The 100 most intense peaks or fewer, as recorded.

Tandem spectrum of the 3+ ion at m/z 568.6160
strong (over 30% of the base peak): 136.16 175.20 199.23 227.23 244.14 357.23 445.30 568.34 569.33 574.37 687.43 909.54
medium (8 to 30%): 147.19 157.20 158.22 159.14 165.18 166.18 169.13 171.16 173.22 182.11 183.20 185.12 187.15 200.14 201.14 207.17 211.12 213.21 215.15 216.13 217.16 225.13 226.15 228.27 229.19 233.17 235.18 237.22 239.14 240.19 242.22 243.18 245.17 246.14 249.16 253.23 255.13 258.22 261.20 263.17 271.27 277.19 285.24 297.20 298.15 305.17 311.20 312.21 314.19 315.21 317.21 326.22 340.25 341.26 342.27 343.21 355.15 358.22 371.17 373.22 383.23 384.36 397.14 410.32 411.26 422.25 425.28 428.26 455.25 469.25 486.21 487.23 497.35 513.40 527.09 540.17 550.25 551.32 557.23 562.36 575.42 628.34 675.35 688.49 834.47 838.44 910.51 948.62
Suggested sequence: NELEAAQNFLEQAAR (99%)
Mods: none; Elemental formula: C72H114N22O26; Monoisotopic mass: 1702.8275 Da; Matched intensity: 24%; Cleavages seen: 12 of 14; From protein: Importin subunit beta-1 isoform X1 (LOC410447, A0A7M7GQZ3); Measured neutral mass: 1702.826 Da
Annotation: 687.43 = y6, 574.37 = y5, 244.14 = b2, 445.30 = y4, 175.20 = y1, 357.23 = b3, 688.49 = y6 M+1, 226.15 = b2-H2O, 229.19 = y2-NH3, 317.21 = y3, 216.13 = a2, 575.42 = y5 M+1, 486.21 = b4, 246.14 = y2, 428.26 = y4-NH3, 834.47 = y7, 948.62 = y8, 628.34 = b6, 157.20 = y1-H2O, 469.25 = b4-NH3

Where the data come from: The sample analysed here came from Apis mellifera. Sample details: material: hemocytes; extract: cell-surface tryptic shaving peptides. Protein cleavage by trypsin. Fragmentation: HCD; instrument: Orbitrap Exploris 240. Low-resolution MS/MS; allow 0.5 m/z on fragment masses.